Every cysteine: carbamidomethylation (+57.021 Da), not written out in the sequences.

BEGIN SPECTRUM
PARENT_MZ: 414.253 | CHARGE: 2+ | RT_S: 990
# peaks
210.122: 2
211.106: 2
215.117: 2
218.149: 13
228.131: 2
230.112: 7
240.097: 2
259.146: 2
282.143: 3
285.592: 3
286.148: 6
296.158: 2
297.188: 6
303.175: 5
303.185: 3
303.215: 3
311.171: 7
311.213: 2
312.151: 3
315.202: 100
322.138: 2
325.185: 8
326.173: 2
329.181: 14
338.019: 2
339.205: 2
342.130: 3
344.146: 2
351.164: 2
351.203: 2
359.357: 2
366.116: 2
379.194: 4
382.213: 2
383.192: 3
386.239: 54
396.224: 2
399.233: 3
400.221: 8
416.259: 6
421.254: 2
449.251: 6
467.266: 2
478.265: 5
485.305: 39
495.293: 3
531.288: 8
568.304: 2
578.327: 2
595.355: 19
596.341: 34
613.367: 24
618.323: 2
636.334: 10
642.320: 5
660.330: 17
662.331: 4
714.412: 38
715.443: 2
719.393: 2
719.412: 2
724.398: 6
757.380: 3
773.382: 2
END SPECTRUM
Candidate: LTQVAPAK
Assignment confidence: 0.99
Next best: nothing close
Mods: none; Molecular formula: C37H66N10O11; Monoisotopic mass: 826.4913 Da; Share of listed intensity explained: 66%; Cleavages seen: 6 of 7; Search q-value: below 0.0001; Neutral mass: 826.491 Da
Peak annotations: 315.20 y3, 386.24 y4, 485.31 y5, 714.41 y7, 596.34 y6-NH3, 613.37 y6, 329.18 int(TQV), 218.15 y2, 400.22 int(TQVA), 325.19 b3-H2O, 230.11 int(TQ), 311.17 int(TQV-H2O), 495.29 b5-H2O, 396.22 int(QVAP), 339.21 int(VAPA), 326.17 b3-NH3

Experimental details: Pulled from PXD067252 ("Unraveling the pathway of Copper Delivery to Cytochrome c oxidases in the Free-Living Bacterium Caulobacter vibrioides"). The biological material was derived from Caulobacter vibrioides NA1000. Recorded for this sample: strain: NA1000; material: whole cells. The proteins underwent trypsin digestion. Analysis was carried out on timsTOF Pro.